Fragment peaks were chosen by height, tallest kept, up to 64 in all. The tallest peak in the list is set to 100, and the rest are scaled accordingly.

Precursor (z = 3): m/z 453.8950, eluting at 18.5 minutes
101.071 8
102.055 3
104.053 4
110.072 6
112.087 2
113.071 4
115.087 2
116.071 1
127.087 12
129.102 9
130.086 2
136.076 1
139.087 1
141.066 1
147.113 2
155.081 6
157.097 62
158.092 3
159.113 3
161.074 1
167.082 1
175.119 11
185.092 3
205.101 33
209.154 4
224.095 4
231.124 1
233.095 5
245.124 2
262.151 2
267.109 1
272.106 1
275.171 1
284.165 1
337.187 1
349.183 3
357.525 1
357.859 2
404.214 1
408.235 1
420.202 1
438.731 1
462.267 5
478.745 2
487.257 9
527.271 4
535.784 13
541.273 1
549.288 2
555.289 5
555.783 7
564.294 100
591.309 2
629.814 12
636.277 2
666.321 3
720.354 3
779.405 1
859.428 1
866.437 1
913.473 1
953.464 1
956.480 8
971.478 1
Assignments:
ion	m/z
y1 +R	175.119
y2 +S	262.151
y3 +S	349.183
y4 +L	462.267
y5 +E	591.309
y6 +E	720.354
y7 2+ +R	438.731
y8 2+ +P	487.257
y9 2+ +P	535.784
y9 3+	357.525
y10 2+ +G	564.294
y11 2+ +M	629.814
b2 +TM	233.095
y1-NH3	158.092
y2-NH3	245.124
y7-NH3	859.428
y8-NH3	956.480
y8-NH3 2+	478.745
y9-NH3 2+	527.271
y10-H2O 2+	555.289
y10-NH3 2+	555.783
b3-H2O	272.106
a2	205.101
internal-GP-CO	127.087
internal-GP	155.081
internal-GPPR	408.235
immonium E	102.055
immonium M	104.053
immonium R-NH3	112.087
y9 3+ isotope	357.859
Top candidate: TMGPPREELSSR (prob. 99%)
Modified residues: none | Precursor error: +1.4 ppm | Share of listed intensity explained: 66% | Backbone bonds with an ion: 11 of 11 | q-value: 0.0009 | Neutral mass: 1358.663 Da | Stretches of unproven order: none

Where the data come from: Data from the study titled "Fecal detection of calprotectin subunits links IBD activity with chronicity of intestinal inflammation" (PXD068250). Sample organism: Homo sapiens. Protease used: trypsin. Note that the data were acquired on Orbitrap Eclipse with HCD fragmentation.